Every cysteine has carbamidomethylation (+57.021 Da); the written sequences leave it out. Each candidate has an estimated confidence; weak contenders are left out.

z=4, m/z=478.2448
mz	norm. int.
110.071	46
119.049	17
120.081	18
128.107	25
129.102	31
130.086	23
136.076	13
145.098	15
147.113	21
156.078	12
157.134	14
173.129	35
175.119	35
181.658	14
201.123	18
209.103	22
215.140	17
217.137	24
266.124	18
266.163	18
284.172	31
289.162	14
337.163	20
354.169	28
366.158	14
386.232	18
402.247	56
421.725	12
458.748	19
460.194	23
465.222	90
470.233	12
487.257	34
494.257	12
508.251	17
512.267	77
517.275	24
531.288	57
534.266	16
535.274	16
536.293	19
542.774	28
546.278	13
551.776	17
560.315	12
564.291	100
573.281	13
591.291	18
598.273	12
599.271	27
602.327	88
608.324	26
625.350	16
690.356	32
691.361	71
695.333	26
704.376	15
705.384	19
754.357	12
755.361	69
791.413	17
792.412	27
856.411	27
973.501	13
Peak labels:
  110.071 imm(H)
  129.102 y_1-H2O
  130.086 y_1-NH3
  147.113 y_1
  209.103 b_2
  266.124 b_3
  266.163 y_2-H2O
  284.172 y_2
  337.163 b_4
  366.158 int(PMH)
  458.748 y_8²⁺
  465.222 b_5
  487.257 y_9²⁺
  494.257 y_4-H2O
  512.267 y_4
  536.293 a_6
  542.774 y_10-H2O²⁺
  551.776 y_10²⁺
  564.291 b_6
  608.324 y_11²⁺
  625.350 y_5
  695.333 b_7
  973.501 y_9
Top hit: AHGAQVMIEGPGHIPMHK
Conf.: high
Molecular formula: C83H132N26O22S2 | Theoretical neutral mass: 1908.9451 Da | Precursor error: +2.6 ppm | Cleavages seen: 13 of 17 | Source protein: Phosphomethylpyrimidine synthase (thiC, P9WG79) | Protein's organism: Mycobacterium tuberculosis | Measured neutral mass: 1908.950 Da

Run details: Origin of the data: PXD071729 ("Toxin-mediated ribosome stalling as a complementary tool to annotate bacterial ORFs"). Sample from Mycobacterium tuberculosis H37Rv. Protein cleavage by trypsin. Instrument of acquisition: Orbitrap Eclipse.